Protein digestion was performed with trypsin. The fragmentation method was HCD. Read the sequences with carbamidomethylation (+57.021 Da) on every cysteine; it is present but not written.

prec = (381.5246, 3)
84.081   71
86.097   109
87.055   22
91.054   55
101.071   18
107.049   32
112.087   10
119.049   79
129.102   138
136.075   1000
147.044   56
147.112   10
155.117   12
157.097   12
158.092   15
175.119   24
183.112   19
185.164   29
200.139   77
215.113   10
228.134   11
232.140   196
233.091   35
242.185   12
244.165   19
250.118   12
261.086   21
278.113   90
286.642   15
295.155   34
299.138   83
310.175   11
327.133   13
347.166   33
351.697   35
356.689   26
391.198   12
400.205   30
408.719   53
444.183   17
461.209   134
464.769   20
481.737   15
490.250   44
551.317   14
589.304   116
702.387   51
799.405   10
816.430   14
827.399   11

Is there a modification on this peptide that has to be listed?
Modifications to report: none.

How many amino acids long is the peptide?
9 residues in total.

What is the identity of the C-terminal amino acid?
Arginine [R].

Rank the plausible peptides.
YYNLKNDGR
Est. probability: 99%

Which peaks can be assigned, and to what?
y1: 175.12
y2: 232.14
y3: 347.17
y4: 461.21
y5: 589.30
y5++: 295.16
y6: 702.39
y6++: 351.70
y7: 816.43
y7++: 408.72
y8++: 490.25
b2: 327.13
y1-NH3: 158.09
y2-NH3: 215.11
y4-NH3: 444.18
y5-NH3++: 286.64
y7-NH3: 799.41
y7-NH3++: 400.21
y8-NH3++: 481.74
a2: 299.14
internal-NL-CO: 200.14
internal-NL: 228.13
internal-LK: 242.19
internal-YN-CO: 250.12
internal-YN: 278.11
internal-YNL: 391.20
immonium K-NH3: 84.08
immonium L/I: 86.10
immonium N: 87.06
immonium R-NH3: 112.09
immonium Y: 136.08

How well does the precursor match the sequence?
The deviation from the calculated m/z of 381.5245 is +0.3 ppm.

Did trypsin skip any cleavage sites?
The chain stayed uncut after K5, which makes 1.

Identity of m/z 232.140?
For m/z 232.140, the assignment is y2: the last 2 residues (GR), charge 1+.

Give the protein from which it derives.
Interstitial collagenase (MMP1, P03956), residues 41 to 49.